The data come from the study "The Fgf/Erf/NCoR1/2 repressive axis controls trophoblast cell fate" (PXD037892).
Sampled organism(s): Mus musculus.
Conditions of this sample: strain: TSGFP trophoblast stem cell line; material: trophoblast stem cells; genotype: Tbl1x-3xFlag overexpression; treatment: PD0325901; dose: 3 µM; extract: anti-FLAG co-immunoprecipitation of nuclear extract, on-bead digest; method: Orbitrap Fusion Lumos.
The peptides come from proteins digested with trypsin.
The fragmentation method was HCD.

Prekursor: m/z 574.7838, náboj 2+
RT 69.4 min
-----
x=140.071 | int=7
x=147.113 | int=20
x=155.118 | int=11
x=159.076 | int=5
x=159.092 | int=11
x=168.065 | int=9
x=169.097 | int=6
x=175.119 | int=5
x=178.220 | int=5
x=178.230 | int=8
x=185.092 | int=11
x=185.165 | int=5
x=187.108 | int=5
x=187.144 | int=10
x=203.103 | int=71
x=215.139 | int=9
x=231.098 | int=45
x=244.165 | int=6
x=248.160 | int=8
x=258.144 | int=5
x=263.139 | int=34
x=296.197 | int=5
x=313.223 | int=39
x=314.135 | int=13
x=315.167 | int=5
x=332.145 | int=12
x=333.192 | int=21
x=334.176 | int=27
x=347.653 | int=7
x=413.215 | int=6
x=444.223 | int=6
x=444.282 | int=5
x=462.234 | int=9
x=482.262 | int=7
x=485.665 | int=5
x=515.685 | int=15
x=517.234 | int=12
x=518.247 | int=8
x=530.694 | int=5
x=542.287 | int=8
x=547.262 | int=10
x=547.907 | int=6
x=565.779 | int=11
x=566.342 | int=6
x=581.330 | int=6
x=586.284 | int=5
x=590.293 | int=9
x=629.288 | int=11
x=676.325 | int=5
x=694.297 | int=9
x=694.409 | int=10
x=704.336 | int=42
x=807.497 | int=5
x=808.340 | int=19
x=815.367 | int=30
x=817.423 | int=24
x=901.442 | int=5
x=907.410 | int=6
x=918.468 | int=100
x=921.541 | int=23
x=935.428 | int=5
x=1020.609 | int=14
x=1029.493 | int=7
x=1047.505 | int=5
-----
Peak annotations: 147.113 y1 +K; 333.192 y2 +W; 462.234 y3 +E; 590.293 y4 +Q; 704.336 y5 +N; 817.423 y6 +L; 918.468 y7 +T; 1047.505 y8 +E; 231.098 b2 +TE; 332.145 b3 +T; 444.223 y3-H2O; 901.442 y7-NH3; 1029.493 y8-H2O; 314.135 b3-H2O; 203.103 a2; 565.779 precursor-H2O^2; 187.144 int(TL-CO); 215.139 int(TL); 159.092 immonium W
Interpretation: TETLNQEWK - firm, 99%
Mods: none; Chemical formula: C50H77N13O18; Monoisotopic mass: 1147.5510 Da; Bond coverage: 8 of 8; Observed mass: 1147.553 Da; Residues the ladder does not order: none
Likely interfering peptide: KVNIIVYATK, charge 2, m/z 574.86; its peaks: 248.160 y2; 482.262 y4; 581.330 y5; 694.409 y6; 807.497 y7; 921.541 y8; 1020.609 y9